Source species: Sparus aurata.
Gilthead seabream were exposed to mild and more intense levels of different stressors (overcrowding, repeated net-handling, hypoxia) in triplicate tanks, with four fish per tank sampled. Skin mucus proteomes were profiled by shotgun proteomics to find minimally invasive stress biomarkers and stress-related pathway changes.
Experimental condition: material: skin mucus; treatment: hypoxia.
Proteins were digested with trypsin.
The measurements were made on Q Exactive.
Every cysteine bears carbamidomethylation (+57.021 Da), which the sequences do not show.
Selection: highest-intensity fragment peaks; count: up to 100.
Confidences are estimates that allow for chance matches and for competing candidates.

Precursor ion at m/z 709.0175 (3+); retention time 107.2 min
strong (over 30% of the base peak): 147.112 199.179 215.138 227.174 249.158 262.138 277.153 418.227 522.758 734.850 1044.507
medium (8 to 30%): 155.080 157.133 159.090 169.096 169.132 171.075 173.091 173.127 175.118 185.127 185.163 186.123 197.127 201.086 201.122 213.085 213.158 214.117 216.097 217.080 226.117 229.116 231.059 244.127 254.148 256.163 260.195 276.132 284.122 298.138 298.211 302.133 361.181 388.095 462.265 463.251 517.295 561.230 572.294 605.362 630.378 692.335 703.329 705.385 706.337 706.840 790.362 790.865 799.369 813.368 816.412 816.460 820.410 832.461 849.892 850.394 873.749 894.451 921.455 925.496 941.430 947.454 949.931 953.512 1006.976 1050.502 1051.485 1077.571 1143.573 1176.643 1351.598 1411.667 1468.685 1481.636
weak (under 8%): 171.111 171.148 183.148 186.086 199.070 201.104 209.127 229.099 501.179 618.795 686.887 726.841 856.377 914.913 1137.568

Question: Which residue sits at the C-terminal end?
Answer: K (lysine).

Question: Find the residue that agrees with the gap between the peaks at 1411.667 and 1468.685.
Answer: The spacing comes out at 57.018. That corresponds to glycine (G), residue mass 57.021.

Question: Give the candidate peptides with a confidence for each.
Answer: ILAETEGPCSNHWLVGVDK, 0.99

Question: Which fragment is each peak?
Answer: 147.112 [y1], 159.090 [immonium W], 199.179 [a2], 201.104 [y4-NH3^2], 227.174 [b2], 244.127 [y2-H2O], 256.163 [internal-VGV], 262.138 [y2], 284.122 [internal-EGP], 298.211 [b3], 302.133 [internal-AET], 418.227 [y4], 517.295 [y5], 630.378 [y6], 706.337 [y12^2], 706.840 [y12^2 iso1], 734.850 [y13^2], 790.362 [y14-H2O^2], 790.865 [y14-H2O^2 iso1], 799.369 [y14^2], 816.460 [y7], 849.892 [y15^2], 850.394 [y15^2 iso1], 949.931 [y17^2], 953.512 [y8], 1137.568 [y10-NH3], 1411.667 [y12], 1468.685 [y13]

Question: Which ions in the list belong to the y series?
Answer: y1, y2, y4, y5, y6, y7, y8, y12, y13, y14, y15 and y17.

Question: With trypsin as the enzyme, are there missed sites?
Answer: No, none.